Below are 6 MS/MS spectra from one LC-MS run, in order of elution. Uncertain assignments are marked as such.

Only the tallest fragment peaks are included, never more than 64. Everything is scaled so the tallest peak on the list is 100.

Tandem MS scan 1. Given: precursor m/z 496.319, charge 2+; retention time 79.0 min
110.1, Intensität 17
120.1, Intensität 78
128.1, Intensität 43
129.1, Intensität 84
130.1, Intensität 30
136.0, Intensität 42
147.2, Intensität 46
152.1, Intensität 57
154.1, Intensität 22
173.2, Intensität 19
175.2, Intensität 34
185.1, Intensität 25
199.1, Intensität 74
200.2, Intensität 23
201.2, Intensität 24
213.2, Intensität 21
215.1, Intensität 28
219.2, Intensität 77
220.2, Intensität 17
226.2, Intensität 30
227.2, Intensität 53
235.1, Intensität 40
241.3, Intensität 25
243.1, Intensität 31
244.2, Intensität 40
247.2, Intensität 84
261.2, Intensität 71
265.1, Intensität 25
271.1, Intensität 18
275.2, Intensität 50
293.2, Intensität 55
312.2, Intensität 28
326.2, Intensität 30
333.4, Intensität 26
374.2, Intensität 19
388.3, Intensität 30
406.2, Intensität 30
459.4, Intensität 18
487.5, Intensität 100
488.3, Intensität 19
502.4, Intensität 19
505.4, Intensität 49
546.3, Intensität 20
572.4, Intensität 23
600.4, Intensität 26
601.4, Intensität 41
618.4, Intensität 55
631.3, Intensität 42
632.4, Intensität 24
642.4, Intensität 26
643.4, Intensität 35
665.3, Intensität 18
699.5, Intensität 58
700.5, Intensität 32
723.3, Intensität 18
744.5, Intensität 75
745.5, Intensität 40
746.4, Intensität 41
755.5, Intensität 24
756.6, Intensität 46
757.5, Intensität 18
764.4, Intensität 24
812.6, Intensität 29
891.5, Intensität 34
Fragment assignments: 147.2 y1+, 261.2 y2+, 374.2 y3+, 699.5 y6+, 812.6 y7+, 293.2 b2+, 406.2 b3+, 505.4 b4+, 618.4 b5+, 129.1 y1-H2O+, 275.2 b2-H2O+, 388.3 b3-H2O+, 600.4 b5-H2O+, 152.1 a1+, 265.1 a2+, 244.2 y4++ or y2-NH3+, 110.1 immonium H, 700.5 y6+ isotope
Proposed sequence: (+42.01)-HLIVLINK
Confidence in the match: likely
Precursor neutral mass: 990.623 Da

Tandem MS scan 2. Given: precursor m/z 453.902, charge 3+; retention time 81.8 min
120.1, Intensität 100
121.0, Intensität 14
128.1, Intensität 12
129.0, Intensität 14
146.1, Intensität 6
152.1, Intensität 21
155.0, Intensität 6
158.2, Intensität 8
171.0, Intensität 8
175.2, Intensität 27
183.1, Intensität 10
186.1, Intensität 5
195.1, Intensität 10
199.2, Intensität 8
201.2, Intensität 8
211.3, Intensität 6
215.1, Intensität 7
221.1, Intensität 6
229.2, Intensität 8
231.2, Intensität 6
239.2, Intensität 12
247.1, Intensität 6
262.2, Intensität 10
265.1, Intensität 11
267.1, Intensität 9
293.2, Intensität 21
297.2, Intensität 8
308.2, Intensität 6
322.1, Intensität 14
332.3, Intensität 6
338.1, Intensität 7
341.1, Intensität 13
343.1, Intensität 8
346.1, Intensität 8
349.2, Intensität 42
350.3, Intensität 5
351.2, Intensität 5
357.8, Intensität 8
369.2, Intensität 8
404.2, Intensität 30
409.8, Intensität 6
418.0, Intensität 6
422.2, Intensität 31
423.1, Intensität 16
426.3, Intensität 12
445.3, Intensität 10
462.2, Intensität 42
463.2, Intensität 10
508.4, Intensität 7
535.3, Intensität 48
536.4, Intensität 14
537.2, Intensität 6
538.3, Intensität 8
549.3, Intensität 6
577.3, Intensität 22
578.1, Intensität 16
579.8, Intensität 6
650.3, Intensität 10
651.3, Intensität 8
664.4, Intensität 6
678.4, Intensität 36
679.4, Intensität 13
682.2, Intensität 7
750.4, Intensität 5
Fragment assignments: 175.2 y1+, 262.2 y2+, 349.2 y3+, 462.2 y4+, 577.3 y5+, 678.4 y6+, 293.2 b2+, 422.2 b3+, 535.3 b4+, 445.3 y4-NH3+, 664.4 b5-H2O+, 152.1 a1+, 265.1 a2+, 404.2 b3-H2O+ or y7-H2O++, 120.1 immonium F, 350.3 y3+ isotope, 463.2 y4+ isotope, 536.4 b4+ isotope, 679.4 y6+ isotope
Proposed sequence: (+42.01)-HIEIFTDLSSR
Confidence in the match: likely
Precursor neutral mass: 1358.684 Da

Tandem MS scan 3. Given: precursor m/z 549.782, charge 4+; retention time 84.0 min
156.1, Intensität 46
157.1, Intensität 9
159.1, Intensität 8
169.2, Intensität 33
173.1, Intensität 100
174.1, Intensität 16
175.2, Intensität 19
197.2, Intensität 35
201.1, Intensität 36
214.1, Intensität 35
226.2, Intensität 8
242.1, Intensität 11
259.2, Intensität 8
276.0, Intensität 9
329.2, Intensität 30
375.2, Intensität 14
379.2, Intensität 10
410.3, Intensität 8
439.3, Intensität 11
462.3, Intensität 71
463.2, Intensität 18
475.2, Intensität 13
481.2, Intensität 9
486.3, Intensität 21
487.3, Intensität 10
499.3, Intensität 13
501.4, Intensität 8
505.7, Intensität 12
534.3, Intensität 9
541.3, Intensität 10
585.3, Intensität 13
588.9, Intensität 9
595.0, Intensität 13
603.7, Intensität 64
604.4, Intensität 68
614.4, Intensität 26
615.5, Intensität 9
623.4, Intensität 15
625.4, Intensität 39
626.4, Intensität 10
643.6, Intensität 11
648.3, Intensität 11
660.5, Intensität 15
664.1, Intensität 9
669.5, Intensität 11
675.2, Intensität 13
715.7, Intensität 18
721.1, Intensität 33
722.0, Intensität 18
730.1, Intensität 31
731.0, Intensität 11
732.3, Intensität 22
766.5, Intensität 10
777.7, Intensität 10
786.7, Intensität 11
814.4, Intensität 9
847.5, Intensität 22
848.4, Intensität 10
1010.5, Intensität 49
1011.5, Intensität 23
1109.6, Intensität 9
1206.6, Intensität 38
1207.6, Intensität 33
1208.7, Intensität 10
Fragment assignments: 175.2 y1+, 276.0 y2+, 375.2 y3+, 462.3 y4+, 625.4 y5+, 588.9 y10++, 766.5 y13++, 595.0 y15+++, 623.4 b10++, 730.1 b12++, 786.7 b13++, 259.2 y2-NH3+, 534.3 b4-H2O+, 614.4 b10-H2O++, 721.1 b12-H2O++, 201.1 a1+, 159.1 immonium W, 463.2 y4+ isotope, 626.4 y5+ isotope
Proposed sequence: (+42.01)-WSVHIAM(+15.99)HPQVNIYSVTR
Confidence in the match: likely
Precursor neutral mass: 2195.099 Da

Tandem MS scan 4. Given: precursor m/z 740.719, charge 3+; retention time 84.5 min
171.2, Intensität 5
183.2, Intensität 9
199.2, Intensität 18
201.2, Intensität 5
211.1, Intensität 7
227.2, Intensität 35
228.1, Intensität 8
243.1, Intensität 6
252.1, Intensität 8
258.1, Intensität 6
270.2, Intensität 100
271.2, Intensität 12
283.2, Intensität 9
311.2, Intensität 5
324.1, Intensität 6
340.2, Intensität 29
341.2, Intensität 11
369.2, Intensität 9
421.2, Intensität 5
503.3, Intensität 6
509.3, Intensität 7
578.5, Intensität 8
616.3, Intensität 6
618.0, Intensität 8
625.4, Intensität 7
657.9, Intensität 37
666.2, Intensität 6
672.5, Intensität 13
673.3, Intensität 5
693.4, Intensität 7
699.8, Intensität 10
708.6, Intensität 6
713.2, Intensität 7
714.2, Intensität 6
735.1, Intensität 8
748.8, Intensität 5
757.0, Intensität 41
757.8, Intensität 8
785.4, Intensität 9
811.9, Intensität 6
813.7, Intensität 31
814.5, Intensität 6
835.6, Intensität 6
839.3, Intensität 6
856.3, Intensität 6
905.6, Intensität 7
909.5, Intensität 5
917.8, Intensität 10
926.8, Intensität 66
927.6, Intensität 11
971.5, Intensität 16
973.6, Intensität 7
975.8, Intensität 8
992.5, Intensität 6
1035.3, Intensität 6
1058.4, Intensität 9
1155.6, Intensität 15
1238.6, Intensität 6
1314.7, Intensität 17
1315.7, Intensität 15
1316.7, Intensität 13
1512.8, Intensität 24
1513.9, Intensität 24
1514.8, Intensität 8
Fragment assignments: 503.3 y4+, 616.3 y5+, 1314.7 y11+, 657.9 y11++, 1512.8 y13+, 757.0 y13++, 813.7 y14++, 926.8 y16++, 270.2 b2+, 369.2 b3+, 258.1 y2-NH3+, 699.8 y12-H2O++ or y12-NH3++, 917.8 y16-H2O++ or y16-NH3++, 1315.7 y11+ isotope, 1513.9 y13+ isotope
Proposed sequence: (+42.01)-INVPELPTPDEDNKLEVQK
Confidence in the match: long shot
Precursor neutral mass: 2219.135 Da

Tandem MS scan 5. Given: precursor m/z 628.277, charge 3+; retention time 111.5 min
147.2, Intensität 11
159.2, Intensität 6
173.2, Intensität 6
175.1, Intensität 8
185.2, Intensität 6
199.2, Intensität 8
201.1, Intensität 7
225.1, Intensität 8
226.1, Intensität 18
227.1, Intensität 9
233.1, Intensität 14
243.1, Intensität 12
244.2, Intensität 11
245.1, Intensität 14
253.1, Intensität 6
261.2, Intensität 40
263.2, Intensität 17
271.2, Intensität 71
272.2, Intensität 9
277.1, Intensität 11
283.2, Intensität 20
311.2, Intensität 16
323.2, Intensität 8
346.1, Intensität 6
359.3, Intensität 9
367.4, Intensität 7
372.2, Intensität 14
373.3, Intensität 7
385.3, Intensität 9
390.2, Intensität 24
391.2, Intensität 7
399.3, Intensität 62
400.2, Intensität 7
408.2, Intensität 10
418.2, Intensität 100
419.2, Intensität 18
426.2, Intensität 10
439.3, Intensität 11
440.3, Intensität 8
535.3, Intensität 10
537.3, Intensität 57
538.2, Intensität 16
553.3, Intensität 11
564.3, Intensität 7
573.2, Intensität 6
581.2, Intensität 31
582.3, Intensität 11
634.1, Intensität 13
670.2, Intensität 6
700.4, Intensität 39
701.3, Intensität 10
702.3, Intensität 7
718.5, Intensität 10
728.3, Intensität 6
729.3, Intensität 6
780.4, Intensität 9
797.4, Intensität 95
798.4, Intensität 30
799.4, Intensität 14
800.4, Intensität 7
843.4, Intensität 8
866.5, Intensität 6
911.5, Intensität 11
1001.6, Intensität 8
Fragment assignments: 147.2 y1+, 261.2 y2+, 390.2 y3+, 537.3 y4+, 700.4 y5+, 797.4 y6+, 399.3 y6++, 911.5 y7+, 271.2 b2+, 418.2 b3+, 581.2 b4+, 728.3 b5+, 843.4 b6+, 372.2 y3-H2O+, 780.4 y6-NH3+, 253.1 b2-H2O+, 243.1 a2+, 553.3 a4+, 391.2 y3+ isotope, 419.2 b3+ isotope, 538.2 y4+ isotope, 582.3 b4+ isotope, 701.3 y5+ isotope, 798.4 y6+ isotope
Proposed sequence: (+42.01)-IDFYFDENPYFENK
Confidence in the match: very likely
Modifications: acetylation on the N-terminus
Monoisotopic mass: 1881.8097 Da
Precursor neutral mass: 1881.809 Da

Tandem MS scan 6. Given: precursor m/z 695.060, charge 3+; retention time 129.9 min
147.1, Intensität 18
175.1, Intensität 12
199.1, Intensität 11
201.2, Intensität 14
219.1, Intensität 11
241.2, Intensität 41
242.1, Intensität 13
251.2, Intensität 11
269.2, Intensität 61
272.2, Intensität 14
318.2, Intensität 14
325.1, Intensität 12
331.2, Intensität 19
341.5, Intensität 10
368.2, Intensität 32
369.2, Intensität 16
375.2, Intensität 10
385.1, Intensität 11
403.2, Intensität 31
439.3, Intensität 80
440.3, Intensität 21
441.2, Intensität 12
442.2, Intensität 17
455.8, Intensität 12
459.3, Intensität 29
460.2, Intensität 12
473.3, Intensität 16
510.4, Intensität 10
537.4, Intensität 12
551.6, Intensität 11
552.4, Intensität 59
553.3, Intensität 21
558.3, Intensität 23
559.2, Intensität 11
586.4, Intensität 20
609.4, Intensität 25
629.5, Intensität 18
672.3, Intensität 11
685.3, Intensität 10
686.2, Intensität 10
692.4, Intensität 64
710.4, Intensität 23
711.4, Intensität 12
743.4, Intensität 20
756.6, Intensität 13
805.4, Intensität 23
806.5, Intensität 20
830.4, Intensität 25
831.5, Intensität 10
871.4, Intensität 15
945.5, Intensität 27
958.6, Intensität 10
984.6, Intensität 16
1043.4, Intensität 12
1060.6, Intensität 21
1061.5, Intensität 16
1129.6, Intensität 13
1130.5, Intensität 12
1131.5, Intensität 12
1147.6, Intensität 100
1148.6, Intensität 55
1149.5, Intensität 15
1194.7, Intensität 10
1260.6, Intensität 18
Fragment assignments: 147.1 y1+, 331.2 y3+, 459.3 y4+, 558.3 y5+, 629.5 y6+, 743.4 y7+, 830.4 y8+, 945.5 y9+, 473.3 y9++, 1060.6 y10+, 1147.6 y11+, 1260.6 y12+, 269.2 b2+, 368.2 b3+, 439.3 b4+, 552.4 b5+, 609.4 b6+, 710.4 b7+, 201.2 y2-NH3+, 442.2 y4-NH3+, 251.2 b2-H2O+, 692.4 b7-H2O+, 805.4 b8-H2O+, 241.2 a2+, 440.3 b4+ isotope, 460.2 y4+ isotope, 553.3 b5+ isotope, 559.2 y5+ isotope, 711.4 b7+ isotope, 831.5 y8+ isotope, 1061.5 y10+ isotope, 1148.6 y11+ isotope
Proposed sequence: (+42.01)-LLVALGTLISDDSNAVQLAK
Confidence in the match: very likely
Modifications: acetylation on the N-terminus
Monoisotopic mass: 2082.1572 Da
Precursor neutral mass: 2082.158 Da

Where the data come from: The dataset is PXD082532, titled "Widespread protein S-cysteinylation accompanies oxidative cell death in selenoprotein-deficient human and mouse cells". The study's record names Homo sapiens and Mus musculus. The study asks whether disrupting selenocysteine metabolism upstream of GPX4 drives oxidative cell death, measuring protein S-cysteinylation. PSTK-knockout human HT-1080 cells and Txnrd1-knockout mouse Pfa1 cells were treated with or without buthionine sulfoximine to deplete glutathione, in the presence of liproxstatin-1, and cysteinylated, NEM-capped and unmodified cysteines were quantified in the same run. In situ TCA precipitation, lysis with NEM thiol blocking, acetone re-precipitation, in-gel trypsin digestion; C18 nanoLC 130-min gradient, Orbitrap Fusion Lumos with FAIMS (-40/-55/-70 V), DDA with HCD and ion-trap MS2. Recorded for this sample: extract: in-gel tryptic digest. Protease used: trypsin. The measurements used Orbitrap Fusion Lumos as the mass spectrometer and HCD for fragmentation. Expect fragment mass errors of up to 0.5 m/z.